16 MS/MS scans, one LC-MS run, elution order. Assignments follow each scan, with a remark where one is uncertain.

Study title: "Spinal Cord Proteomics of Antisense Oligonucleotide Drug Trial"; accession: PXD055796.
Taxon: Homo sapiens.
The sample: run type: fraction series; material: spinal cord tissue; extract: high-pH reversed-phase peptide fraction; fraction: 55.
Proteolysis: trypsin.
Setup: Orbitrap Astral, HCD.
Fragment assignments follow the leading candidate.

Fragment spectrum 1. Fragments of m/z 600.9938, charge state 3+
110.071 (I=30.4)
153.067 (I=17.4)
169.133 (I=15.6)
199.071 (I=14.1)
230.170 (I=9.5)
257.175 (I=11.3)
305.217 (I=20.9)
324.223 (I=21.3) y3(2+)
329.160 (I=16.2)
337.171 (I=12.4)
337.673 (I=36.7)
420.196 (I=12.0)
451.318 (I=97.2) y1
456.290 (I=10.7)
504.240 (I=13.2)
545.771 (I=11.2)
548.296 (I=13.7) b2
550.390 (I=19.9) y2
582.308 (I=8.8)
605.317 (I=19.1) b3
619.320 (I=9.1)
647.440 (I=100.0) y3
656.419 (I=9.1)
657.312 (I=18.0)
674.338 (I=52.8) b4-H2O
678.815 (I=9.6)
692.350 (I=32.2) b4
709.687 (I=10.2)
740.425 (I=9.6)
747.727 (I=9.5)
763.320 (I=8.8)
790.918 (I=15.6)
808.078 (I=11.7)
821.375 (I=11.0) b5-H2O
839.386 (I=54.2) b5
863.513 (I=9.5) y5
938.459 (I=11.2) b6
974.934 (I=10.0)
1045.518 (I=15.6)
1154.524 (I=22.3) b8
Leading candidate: (tmtpro)-N(deam)QGSM(ox)VSEPVK(tmtpro) [90%]; else (tmtpro)-NQ(deam)GSM(ox)VSEPVK(tmtpro) [10%]
Positional isomers that this scan does not fully resolve.
Monoisotopic mass: 1799.9584 Da | Species: Homo sapiens

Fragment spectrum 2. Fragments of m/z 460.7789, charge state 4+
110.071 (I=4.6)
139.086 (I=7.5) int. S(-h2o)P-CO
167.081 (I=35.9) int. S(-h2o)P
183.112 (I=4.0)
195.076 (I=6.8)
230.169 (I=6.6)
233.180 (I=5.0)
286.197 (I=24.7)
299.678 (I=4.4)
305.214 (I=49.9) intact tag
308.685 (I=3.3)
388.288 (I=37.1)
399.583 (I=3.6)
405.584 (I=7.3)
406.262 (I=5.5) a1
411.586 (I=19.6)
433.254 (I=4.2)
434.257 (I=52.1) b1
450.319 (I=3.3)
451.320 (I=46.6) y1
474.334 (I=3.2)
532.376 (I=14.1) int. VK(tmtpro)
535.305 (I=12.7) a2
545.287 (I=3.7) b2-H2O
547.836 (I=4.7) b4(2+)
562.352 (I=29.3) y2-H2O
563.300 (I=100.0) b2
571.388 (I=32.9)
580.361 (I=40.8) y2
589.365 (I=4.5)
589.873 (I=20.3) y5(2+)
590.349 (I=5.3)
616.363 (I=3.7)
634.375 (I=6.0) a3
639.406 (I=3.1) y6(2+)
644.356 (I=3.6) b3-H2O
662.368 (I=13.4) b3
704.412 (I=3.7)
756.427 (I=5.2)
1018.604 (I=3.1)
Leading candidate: (tmtpro)-EEVK(tmtpro)S(-h2o)PEK(tmtpro) [80%]; else (tmtpro)-EEVK(tmtpro)SPE(-h2o)K(tmtpro) [10%]
Positional isomers that this scan does not fully resolve.
Species: Homo sapiens

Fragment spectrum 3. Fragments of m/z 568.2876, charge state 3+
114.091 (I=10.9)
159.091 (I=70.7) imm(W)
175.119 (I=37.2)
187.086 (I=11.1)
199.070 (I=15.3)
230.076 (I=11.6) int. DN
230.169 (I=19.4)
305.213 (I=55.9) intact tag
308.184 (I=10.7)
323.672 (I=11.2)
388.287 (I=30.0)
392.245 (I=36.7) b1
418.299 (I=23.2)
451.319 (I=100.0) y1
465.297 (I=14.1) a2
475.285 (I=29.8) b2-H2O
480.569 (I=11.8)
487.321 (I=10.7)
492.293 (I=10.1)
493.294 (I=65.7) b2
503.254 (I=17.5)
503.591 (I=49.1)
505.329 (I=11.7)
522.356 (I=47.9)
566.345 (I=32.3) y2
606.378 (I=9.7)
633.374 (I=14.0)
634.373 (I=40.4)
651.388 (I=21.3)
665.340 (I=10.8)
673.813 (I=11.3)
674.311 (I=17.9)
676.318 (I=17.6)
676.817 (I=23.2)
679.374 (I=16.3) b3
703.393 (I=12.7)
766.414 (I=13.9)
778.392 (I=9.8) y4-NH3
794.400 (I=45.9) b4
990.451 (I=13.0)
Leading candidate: (tmtpro)-STWDNDNDK(tmtpro) [99%]
Monoisotopic mass: 1701.8455 Da | Species: Homo sapiens | Peptide ends: one end was not made by the enzyme

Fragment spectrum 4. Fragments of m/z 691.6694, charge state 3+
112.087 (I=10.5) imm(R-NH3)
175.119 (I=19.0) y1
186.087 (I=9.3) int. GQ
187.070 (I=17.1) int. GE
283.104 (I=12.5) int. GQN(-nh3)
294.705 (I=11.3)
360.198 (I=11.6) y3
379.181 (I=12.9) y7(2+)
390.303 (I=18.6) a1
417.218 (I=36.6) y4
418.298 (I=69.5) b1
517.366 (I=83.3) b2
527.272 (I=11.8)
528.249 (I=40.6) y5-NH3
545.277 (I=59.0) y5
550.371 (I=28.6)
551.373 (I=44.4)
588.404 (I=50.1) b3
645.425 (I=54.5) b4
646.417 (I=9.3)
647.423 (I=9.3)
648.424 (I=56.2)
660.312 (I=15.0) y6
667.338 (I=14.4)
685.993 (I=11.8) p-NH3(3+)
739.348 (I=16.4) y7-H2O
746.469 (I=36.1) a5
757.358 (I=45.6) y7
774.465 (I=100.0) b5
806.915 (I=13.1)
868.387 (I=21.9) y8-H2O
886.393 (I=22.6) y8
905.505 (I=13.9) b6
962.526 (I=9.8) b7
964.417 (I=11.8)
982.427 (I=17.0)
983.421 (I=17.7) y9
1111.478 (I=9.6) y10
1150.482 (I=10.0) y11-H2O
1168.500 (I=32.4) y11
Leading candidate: (tmtpro)-LVAGEMGQN(-nh3)EPDQGGQR [65%]; else (tmtpro)-LVAGEMGQ(-nh3)NEPDQGGQR [10%]
Positional isomers that this scan does not fully resolve.

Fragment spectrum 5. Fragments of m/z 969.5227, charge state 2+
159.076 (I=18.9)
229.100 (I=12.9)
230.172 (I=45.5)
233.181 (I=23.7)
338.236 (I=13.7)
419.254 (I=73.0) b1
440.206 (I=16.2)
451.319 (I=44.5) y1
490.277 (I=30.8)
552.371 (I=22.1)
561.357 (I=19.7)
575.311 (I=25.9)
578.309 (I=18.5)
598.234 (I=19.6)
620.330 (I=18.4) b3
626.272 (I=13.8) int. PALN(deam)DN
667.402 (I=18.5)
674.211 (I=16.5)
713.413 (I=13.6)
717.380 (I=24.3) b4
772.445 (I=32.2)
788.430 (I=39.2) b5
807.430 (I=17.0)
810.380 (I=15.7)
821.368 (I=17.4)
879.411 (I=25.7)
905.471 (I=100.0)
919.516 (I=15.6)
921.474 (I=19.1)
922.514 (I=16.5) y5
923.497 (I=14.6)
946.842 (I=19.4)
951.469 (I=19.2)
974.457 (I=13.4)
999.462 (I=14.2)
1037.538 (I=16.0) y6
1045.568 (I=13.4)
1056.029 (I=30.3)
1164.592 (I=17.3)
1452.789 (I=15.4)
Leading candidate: (tmtpro)-NSNPALN(deam)DNLEK(tmtpro) [80%]; else (tmtpro)-NSNPALNDN(deam)LEK(tmtpro) [15%]
Positional isomers that this scan does not fully resolve.
Species: Homo sapiens

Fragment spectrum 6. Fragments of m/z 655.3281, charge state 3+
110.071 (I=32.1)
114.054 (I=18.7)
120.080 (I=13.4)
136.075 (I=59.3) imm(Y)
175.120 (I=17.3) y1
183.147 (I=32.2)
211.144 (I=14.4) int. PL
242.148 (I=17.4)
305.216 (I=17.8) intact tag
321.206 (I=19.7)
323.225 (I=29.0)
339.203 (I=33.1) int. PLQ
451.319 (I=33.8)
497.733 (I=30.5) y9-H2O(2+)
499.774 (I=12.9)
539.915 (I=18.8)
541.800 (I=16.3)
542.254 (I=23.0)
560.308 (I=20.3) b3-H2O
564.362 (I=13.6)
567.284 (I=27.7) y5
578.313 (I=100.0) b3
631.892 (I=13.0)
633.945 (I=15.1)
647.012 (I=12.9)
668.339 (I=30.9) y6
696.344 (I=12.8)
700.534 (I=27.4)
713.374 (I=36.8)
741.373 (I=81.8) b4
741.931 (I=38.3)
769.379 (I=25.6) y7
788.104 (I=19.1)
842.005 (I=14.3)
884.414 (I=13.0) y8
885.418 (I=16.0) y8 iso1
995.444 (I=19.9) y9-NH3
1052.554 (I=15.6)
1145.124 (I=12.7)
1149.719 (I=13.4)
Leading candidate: (tmtpro)-DASYPLQDTTGYTAR selected as M+1 [99%]
Monoisotopic mass: 1961.9655 Da | Species: Homo sapiens

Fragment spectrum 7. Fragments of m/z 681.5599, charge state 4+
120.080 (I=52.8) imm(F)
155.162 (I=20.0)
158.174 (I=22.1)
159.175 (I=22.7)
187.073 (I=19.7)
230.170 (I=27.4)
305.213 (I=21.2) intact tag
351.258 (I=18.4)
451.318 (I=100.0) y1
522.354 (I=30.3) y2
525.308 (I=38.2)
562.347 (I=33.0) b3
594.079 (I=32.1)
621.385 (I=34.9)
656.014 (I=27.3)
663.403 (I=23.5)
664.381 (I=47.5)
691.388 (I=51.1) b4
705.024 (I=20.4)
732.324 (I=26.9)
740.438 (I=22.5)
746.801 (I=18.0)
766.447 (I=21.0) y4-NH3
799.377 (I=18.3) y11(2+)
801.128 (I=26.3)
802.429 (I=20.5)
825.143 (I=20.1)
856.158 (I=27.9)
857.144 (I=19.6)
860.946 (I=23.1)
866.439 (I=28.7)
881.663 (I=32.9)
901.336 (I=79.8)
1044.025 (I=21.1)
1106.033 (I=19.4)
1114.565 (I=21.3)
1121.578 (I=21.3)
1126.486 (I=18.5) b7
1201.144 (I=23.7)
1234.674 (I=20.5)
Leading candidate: (tmtpro)-SLGEC(cam)C(cam)DVEDSTTC(cam)FNAK(tmtpro) plus a sodium ion in place of a proton (+21.982 Da), site not determined [40%]

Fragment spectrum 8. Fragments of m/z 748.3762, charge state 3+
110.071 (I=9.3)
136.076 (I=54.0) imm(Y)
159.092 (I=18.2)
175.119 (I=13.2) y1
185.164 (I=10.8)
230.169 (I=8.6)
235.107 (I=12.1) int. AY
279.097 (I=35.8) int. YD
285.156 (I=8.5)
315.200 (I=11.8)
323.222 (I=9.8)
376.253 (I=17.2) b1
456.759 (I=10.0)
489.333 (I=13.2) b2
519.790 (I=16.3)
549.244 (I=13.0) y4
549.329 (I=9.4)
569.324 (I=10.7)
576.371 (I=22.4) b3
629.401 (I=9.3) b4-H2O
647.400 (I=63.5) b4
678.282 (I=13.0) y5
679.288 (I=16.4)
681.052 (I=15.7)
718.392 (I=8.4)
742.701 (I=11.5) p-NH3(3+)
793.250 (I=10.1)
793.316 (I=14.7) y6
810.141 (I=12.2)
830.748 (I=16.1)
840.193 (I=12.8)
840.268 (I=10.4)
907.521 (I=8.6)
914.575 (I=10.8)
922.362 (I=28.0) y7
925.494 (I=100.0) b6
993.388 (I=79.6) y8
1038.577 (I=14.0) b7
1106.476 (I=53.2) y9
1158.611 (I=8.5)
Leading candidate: (tmtpro)-ALSAYDLVLAEDEEMNR [99%]
Monoisotopic mass: 2242.1112 Da | Species: Homo sapiens | Peptide ends: one end was not made by the enzyme

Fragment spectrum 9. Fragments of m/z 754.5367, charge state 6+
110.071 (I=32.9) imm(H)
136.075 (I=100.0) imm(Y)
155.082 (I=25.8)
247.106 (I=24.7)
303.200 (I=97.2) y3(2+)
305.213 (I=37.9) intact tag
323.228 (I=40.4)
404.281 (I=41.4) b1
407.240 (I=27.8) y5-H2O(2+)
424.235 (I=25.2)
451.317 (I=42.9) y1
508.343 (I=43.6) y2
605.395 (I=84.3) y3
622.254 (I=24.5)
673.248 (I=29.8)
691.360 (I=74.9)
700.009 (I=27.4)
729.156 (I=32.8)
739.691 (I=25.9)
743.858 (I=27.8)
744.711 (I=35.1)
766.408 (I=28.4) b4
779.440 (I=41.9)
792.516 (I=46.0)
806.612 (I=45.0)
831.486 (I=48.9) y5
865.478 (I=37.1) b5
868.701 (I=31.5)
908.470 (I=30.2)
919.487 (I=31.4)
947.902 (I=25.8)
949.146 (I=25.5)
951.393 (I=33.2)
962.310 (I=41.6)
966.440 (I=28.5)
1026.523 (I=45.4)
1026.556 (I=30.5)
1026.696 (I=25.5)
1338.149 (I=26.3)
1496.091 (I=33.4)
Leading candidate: (tmtpro)-VTC(cam)TVSTPDGAELDVDVVENHDGTFDIYYTAPEPGK(tmtpro) selected as M+2 [55%]

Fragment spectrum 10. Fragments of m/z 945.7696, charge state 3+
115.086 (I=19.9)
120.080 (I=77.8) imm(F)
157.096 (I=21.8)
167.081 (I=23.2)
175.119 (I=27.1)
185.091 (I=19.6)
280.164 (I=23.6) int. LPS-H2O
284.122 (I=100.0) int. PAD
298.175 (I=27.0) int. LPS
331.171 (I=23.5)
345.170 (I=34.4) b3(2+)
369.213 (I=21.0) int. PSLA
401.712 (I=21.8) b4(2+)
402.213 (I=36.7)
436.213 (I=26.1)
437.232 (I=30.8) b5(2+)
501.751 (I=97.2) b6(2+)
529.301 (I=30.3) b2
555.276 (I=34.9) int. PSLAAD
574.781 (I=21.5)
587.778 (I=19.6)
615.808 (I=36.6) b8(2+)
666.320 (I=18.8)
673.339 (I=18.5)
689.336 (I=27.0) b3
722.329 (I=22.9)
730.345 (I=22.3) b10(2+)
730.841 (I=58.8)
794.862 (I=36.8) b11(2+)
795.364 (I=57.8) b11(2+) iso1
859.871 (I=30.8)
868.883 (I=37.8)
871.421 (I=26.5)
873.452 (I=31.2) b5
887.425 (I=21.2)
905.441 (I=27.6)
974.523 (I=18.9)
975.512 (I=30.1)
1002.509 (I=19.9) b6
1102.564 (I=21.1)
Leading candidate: (tmtpro)-SHC(cam)IAEVENDEMPADLPSLAADF [65%]

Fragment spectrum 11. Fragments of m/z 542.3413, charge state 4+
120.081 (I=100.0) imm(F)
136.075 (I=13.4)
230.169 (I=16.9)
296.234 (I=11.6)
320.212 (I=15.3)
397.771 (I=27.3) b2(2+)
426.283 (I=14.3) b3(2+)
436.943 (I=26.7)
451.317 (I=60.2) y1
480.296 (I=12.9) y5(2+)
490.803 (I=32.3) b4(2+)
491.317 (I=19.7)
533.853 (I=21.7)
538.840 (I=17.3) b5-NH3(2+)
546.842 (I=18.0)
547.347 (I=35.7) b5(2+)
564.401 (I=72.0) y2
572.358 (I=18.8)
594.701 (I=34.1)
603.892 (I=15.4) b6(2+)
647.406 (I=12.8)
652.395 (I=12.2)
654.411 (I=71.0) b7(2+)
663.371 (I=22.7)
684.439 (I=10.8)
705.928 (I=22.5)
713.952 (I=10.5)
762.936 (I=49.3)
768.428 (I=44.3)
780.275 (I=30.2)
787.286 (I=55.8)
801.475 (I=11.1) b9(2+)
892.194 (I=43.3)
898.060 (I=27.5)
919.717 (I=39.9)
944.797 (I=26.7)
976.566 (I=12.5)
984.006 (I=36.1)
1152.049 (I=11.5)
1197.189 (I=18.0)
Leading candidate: (tmtpro)-GK(tmtpro)GELLTFFLK(tmtpro) selected as M+1 [99%]
Monoisotopic mass: 2164.3441 Da | Species: Homo sapiens

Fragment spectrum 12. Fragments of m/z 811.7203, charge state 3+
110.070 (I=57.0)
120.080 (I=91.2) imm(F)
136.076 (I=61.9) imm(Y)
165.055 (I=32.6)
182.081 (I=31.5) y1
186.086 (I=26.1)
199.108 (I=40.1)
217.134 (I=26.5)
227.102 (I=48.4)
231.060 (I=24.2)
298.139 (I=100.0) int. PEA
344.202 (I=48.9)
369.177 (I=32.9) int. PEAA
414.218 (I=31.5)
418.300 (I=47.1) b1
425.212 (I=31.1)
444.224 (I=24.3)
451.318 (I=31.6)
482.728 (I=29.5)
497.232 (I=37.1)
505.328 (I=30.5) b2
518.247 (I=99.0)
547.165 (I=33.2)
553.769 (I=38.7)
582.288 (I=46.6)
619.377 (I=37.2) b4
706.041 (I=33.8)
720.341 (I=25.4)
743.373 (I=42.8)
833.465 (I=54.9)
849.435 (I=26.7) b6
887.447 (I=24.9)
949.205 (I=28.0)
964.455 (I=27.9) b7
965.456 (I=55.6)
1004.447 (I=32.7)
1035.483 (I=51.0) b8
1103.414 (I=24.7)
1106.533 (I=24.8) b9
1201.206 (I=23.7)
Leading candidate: (tmtpro)-LSGGDDDAAGQFFPEAAQVAY [90%]
Monoisotopic mass: 2432.1457 Da | Species: Homo sapiens | Peptide ends: one end was not made by the enzyme

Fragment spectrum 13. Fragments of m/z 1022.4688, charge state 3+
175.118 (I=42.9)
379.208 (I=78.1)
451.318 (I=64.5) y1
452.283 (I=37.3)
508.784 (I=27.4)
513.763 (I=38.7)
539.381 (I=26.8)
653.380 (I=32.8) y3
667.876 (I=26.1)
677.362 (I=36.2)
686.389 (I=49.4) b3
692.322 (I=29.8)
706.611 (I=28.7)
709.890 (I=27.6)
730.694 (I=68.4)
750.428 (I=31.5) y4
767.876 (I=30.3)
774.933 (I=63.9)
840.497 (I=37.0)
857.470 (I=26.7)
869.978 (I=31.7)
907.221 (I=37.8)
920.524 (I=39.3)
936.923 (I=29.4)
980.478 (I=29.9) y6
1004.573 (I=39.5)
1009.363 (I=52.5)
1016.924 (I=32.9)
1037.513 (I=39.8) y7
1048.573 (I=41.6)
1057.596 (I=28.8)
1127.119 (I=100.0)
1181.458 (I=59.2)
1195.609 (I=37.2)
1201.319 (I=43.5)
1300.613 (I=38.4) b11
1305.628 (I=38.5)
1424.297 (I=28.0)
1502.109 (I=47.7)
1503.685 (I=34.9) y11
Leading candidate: (tmtpro)-AYFAGGDAGDAFDGFDFGDDPSDK(tmtpro) [90%]
Monoisotopic mass: 3064.3860 Da | Species: Homo sapiens | Peptide ends: one end was not made by the enzyme

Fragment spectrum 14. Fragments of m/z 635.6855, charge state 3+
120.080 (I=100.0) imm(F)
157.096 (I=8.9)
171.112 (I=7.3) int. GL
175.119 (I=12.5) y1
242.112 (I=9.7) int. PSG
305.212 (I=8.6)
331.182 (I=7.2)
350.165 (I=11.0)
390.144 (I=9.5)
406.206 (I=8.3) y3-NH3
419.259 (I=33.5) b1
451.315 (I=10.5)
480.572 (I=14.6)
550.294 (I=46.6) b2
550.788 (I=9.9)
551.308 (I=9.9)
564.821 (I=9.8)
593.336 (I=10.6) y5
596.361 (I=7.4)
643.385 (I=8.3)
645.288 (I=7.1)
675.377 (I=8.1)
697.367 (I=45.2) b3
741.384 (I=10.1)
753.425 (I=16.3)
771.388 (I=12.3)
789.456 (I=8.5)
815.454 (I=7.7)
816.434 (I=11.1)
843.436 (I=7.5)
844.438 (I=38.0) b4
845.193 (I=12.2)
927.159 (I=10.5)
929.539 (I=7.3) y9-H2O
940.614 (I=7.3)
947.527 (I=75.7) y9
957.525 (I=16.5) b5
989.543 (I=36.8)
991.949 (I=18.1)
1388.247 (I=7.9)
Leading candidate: (tmtpro)-NMFFIPSGLAVFTR selected as M+1 [99%]
Monoisotopic mass: 1903.0351 Da | Species: Homo sapiens

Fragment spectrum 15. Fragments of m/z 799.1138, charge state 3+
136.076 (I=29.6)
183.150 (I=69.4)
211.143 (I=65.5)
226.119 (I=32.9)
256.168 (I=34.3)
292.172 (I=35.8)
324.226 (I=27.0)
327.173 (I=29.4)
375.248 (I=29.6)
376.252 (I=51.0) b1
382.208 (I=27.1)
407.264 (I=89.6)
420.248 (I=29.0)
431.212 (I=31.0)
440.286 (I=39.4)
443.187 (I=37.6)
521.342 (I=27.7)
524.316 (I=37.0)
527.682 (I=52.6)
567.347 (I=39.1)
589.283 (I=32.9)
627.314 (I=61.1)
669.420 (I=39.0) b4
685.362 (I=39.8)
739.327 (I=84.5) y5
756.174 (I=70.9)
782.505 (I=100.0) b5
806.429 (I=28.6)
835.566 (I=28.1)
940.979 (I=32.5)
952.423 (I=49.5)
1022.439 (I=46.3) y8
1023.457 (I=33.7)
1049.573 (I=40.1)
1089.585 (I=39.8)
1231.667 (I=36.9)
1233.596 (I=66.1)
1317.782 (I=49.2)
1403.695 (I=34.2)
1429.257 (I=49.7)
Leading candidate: (tmtpro)-APPVLPLLGPLAPDAWFC(cam)R selected as M+1 [85%]
Monoisotopic mass: 2393.3254 Da | Species: Homo sapiens

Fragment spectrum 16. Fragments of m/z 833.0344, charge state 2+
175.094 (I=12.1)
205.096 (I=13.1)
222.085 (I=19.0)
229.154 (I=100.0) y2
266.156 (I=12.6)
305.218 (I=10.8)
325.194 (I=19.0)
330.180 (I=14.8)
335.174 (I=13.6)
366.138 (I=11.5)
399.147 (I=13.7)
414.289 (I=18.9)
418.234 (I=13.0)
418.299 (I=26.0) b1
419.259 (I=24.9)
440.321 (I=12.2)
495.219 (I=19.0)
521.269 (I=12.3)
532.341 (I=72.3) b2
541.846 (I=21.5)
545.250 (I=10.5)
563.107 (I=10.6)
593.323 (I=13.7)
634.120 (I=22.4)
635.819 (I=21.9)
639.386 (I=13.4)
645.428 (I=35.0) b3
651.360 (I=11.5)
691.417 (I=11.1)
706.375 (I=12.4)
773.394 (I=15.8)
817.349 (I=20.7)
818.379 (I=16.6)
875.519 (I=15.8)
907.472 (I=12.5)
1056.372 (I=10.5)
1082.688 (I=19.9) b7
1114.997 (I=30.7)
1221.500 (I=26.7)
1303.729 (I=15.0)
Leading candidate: (tmtpro)-LNLPINIIGLAPL [60%]